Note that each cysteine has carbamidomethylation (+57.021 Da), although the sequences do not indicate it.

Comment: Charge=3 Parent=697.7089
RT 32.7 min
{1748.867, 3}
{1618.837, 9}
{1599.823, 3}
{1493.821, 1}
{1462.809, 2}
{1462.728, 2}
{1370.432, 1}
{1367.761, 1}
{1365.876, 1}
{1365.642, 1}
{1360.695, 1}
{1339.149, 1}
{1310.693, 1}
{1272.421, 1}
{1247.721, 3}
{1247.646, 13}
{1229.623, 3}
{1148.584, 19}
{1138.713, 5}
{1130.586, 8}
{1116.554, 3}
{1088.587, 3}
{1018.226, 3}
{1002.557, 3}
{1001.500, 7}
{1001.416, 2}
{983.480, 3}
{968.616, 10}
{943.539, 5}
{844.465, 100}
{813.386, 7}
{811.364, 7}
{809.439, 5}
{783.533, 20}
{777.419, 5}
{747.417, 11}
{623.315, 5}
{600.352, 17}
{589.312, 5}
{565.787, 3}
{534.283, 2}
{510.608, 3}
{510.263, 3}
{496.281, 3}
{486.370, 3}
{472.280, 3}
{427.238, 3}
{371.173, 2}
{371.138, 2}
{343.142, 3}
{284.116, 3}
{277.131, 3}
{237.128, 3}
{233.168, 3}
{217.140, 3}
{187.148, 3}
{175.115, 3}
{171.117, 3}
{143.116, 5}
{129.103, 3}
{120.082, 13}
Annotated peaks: 600.352 is y5, 747.417 is y6 +F, 844.465 is y7 +P, 943.539 is y8 +V, 472.280 is y8++, 589.312 is y10++ +SF, 1001.500 is b9, 1148.584 is b10 +F, 1247.646 is b11 +V, 496.281 is y4-NH3, 809.439 is b7-H2O, 1130.586 is b10-H2O, 565.787 is b10-H2O++, 1229.623 is b11-H2O, 120.082 is Imm-F
Interpretation: IDIEKVESSFVPFSPQLR
Reliability: fairly high
Mods: none
Chemical formula: C96H151N23O29
Mass error: +0.0 ppm
Matched intensity: 56%
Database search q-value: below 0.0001
Order taken from the database: I1-S8, S14-R18

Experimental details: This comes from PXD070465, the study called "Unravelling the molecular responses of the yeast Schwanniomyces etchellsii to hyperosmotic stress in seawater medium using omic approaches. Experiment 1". Sample details: organism: Schwanniomyces etchellsii; strain: CECT 11406; material: yeast cells. Digestion protease: trypsin. The experiment used TripleTOF 6600+ as its mass spectrometer.